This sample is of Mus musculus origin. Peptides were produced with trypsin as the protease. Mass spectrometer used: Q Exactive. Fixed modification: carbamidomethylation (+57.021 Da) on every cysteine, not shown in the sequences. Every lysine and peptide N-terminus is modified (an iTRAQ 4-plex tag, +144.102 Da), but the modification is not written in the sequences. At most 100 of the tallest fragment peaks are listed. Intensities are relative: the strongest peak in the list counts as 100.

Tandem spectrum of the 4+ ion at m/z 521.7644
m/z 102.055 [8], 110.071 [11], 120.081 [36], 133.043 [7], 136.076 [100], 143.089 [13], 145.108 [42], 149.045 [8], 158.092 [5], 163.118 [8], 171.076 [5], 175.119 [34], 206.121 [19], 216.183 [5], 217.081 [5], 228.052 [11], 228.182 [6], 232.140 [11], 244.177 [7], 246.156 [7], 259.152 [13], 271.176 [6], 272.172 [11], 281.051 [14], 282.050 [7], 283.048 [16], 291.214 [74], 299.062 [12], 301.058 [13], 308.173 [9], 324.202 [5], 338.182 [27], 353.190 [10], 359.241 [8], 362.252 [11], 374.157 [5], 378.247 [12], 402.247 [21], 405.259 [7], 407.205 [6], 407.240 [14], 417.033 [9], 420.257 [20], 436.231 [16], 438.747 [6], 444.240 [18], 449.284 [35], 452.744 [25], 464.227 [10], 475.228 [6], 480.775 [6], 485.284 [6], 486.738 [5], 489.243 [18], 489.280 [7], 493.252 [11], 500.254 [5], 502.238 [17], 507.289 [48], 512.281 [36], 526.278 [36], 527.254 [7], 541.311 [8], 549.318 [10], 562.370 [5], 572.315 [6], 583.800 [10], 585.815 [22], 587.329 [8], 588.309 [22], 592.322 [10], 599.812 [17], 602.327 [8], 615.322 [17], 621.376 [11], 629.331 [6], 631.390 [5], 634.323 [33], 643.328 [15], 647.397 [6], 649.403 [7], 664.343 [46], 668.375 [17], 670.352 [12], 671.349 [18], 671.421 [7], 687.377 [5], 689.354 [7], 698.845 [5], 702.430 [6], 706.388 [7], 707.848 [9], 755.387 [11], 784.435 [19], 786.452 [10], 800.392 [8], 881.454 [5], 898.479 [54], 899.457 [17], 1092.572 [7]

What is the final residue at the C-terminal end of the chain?
Lysine, K.

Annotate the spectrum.
136.076 imm(Y), 291.214 y1, 507.289 y3, 145.108 whole tag, 120.081 imm(F), 526.278 b6++, 634.323 b8-H2O++, 452.744 b5++, 402.247 y2-H2O, 420.257 y2, 599.812 b7++, 643.328 b8++, 670.352 y4, 707.848 b9++, 102.055 imm(E), 246.156 b1, 133.043 imm(C(cam)), 489.280 y3-H2O, 647.397 b3, 698.845 b9-H2O++, 324.202 b3++

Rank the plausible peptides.
1. TEKPCFFSEYSEK: almost certain